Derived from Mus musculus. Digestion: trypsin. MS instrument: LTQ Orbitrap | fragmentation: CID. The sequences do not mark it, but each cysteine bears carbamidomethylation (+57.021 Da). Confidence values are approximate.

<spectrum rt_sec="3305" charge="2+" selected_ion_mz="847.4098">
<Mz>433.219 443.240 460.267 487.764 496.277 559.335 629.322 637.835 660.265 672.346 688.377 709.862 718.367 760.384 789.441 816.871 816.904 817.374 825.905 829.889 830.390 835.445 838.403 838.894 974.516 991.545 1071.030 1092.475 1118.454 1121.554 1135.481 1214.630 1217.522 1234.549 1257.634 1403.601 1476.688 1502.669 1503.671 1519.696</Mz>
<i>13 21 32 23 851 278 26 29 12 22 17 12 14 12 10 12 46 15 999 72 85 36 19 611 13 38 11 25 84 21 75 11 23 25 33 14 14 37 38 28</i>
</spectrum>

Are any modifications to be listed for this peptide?
Yes, namely carbamylation on the N-terminus.

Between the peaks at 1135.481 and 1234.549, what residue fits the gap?
The step is 99.068; valine (V) has residue mass 99.068 and matches it.

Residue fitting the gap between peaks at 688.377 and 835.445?
The peaks are 147.068 apart, matching phenylalanine (F) with residue mass 147.068.

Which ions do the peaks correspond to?
460.267  y3 +WVR
559.335  y4 +V
688.377  y5 +E
835.445  y6 +F
991.545  y7 +R
496.277  y7(2+)
637.835  y10(2+) +PAD
709.862  y12(2+) +GS
760.384  y13(2+) +T
1135.481  b10
1234.549  b11 +V
1519.696  b13 +WV
443.240  y3-NH3
974.516  y7-NH3
487.764  y7-NH3(2+)
1257.634  y10-NH3
629.322  y10-NH3(2+)
672.346  y11-H2O(2+)
1118.454  b10-NH3
1217.522  b11-NH3
1403.601  b12-NH3
1502.669  b13-NH3
838.403  precursor-H2O(2+)
838.894  precursor-NH3(2+)
433.219  RFE internal
1503.671  b13-NH3+i

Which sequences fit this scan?
1. [+43.0058]-MTGSPADRFEVWVR (90%)

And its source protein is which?
Meprin A subunit alpha (Mep1a, P28825), residues 349 to 362.

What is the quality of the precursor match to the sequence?
Theoretical m/z = 847.4094, thus error = +0.5 ppm.

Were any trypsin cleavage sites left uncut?
1, on the C-terminal side of R8.